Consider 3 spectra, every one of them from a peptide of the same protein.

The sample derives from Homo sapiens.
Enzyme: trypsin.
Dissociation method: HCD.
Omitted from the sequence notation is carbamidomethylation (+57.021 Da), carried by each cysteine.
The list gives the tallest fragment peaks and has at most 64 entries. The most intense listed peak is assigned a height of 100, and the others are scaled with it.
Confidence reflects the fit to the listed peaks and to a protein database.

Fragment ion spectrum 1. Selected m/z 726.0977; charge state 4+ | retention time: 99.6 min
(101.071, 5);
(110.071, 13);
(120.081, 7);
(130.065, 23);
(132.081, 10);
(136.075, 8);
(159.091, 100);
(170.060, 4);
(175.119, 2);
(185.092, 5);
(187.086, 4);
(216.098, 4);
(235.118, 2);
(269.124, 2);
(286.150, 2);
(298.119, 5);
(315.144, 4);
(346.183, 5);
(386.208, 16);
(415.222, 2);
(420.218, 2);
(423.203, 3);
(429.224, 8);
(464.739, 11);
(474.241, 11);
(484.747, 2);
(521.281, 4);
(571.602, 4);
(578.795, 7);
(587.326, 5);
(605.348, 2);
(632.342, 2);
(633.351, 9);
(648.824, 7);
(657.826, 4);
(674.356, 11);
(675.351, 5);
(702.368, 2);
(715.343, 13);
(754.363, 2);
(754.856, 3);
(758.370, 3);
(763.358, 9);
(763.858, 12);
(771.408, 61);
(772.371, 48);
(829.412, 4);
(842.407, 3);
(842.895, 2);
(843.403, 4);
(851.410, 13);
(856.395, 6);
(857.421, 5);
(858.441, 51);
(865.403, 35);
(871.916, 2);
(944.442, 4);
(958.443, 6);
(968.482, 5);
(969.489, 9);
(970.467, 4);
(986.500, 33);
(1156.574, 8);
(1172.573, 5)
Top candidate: ERHPISHAIDGTN[Deamidated]NWWQSPSIQNGR, 0.90 / ERHPISHAIDGTNN[Deamidated]WWQSPSIQNGR, 0.05
Same sequence; the site is what is uncertain.
Marked peaks (top candidate): 159.091 -> W immonium | 771.408 -> y7 | 858.441 -> y8 | 772.371 -> b14 2+ | 865.403 -> b15 2+ | 986.500 -> y9 | 386.208 -> y7 2+ | 715.343 -> b13 2+ | 110.071 -> H immonium | 763.858 -> b14-H2O 2+ M+1 | 674.356 -> y6 | 474.241 -> y4 | 464.739 -> b8 2+ | 763.358 -> b14-H2O 2+ | 633.351 -> b5 | 429.224 -> b7 2+ | 1156.574 -> b10 | 578.795 -> b10 2+ | 648.824 -> b12-H2O 2+ | 856.395 -> b15-H2O 2+ | 958.443 -> b16 2+ | 346.183 -> y3 | 968.482 -> y9-H2O | 1172.573 -> y10 | 101.071 -> Q immonium | 587.326 -> y5 | 185.092 -> int(SP) | 315.144 -> int(WQ) | 521.281 -> b9 2+ | 657.826 -> b12 2+ | 216.098 -> int(QS) | 702.368 -> b6-H2O | 286.150 -> b2 | 269.124 -> b2-NH3 | 484.747 -> y9-H2O 2+ | 175.119 -> y1 | 420.218 -> b7-H2O 2+ | 605.348 -> a5 | 235.118 -> int(HP)

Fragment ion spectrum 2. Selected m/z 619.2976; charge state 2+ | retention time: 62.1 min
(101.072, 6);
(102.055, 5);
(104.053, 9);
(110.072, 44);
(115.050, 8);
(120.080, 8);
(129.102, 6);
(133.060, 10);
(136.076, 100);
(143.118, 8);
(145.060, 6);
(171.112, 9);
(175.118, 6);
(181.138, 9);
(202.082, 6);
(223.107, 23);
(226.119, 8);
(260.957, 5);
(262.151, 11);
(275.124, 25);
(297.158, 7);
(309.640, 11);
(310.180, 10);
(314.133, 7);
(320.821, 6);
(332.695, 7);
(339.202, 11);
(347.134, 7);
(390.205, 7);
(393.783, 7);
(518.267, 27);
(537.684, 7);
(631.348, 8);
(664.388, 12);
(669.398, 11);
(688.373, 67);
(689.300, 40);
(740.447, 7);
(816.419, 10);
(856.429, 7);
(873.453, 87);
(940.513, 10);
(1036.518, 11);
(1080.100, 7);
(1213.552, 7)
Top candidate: [Carbamyl]-ASYGQGLQQSR, 0.99
Marked peaks: 136.076 -> Y immonium | 873.453 -> y8 | 688.373 -> y6 | 518.267 -> y4 | 1036.518 -> y9 | 262.151 -> y2 | 171.112 -> int(GL) | 631.348 -> y5 | 143.118 -> int(GL-CO) | 115.050 -> b1 | 856.429 -> y8-NH3 | 390.205 -> y3 | 347.134 -> b3-H2O | 202.082 -> b2 | 175.118 -> y1 | 101.072 -> Q immonium

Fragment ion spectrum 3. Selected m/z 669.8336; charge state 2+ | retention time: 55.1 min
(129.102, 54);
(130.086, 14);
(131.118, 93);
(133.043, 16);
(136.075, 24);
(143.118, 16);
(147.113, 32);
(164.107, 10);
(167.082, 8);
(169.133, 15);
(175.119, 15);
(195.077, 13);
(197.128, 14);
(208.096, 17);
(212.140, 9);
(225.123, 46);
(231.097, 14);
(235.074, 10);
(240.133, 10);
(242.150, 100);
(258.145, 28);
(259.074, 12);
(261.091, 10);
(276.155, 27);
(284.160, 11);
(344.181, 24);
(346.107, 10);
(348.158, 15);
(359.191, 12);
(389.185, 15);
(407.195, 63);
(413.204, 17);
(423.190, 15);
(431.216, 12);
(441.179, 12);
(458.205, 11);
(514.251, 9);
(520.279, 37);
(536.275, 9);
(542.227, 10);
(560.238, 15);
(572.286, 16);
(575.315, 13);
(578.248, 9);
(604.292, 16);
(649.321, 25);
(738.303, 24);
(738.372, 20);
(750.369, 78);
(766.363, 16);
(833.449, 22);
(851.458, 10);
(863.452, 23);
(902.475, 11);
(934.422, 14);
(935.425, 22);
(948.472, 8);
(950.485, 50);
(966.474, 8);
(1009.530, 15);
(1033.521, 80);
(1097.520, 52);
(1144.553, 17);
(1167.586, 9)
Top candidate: LQM[Oxidation]SITEIMEK, 0.99
Marked peaks: 242.150 -> b2 | 1033.521 -> y9-CH4SO | 750.369 -> y6 | 407.195 -> y3 | 129.102 -> y1-H2O | 1097.520 -> y9 | 950.485 -> y8 | 225.123 -> b2-NH3 | 520.279 -> y4 | 147.113 -> y1 | 258.145 -> y2-H2O | 276.155 -> y2 | 649.321 -> y5 | 344.181 -> int(ITE) | 863.452 -> y7 | 604.292 -> y10-H2O 2+ | 389.185 -> b3 | 348.158 -> int(M[Oxidation]SI) | 130.086 -> y1-NH3 | 231.097 -> int(TE) | 431.216 -> int(SITE) | 458.205 -> b4-H2O | 235.074 -> int(M[Oxidation]S) | 261.091 -> int(ME)

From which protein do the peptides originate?
Laminin subunit alpha-1 (LAMA1, P25391).